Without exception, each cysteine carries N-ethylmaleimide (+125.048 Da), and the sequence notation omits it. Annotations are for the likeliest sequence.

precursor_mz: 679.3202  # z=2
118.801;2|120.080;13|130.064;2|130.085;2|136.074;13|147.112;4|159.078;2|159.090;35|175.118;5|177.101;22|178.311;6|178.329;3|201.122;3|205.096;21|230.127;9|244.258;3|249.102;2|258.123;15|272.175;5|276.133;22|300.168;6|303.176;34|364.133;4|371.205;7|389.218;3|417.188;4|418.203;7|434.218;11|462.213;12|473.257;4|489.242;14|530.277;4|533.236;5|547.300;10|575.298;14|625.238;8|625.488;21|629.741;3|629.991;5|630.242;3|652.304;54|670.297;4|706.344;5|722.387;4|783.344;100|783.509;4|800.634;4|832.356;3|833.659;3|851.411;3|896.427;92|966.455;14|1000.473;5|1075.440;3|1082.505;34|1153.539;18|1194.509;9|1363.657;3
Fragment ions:
ion	m/z
y1 +R	175.118
y2 +Q	303.176
y3 +D	418.203
y4 +A	489.242
y5 +Y	652.304
y6 +M	783.344
y7 +L	896.427
y8 +W	1082.505
y9 +A	1153.539
b2 +GF	205.096
b3 +A	276.133
b4 +W	462.213
b5 +L	575.298
b6 +M	706.344
y8-NH3 2+	533.236
b3-H2O	258.123
a2	177.101
a4	434.218
a5	547.300
int WL-CO	272.175
int WL	300.168
int AWL	371.205
F immonium	120.080
Y immonium	136.074
W immonium	159.090
Top candidate: GFAWLMYADQR
P(correct): 0.99
PTMs: none
Calculated monoisotopic mass: 1356.6285 Da
Matched intensity: 79%
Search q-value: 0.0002

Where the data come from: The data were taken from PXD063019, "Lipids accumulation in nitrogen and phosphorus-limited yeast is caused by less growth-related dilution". The study covers Yarrowia lipolytica and Rhodotorula toruloides. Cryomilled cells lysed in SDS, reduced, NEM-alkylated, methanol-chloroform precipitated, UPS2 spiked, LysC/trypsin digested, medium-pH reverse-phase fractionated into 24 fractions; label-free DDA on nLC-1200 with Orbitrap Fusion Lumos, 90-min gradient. Sample details: strain: IFO0880; material: cells; method: label-free data-dependent acquisition, Orbitrap Fusion Lumos. Peptides were produced with trypsin as the protease. Peptide fragmentation: HCD.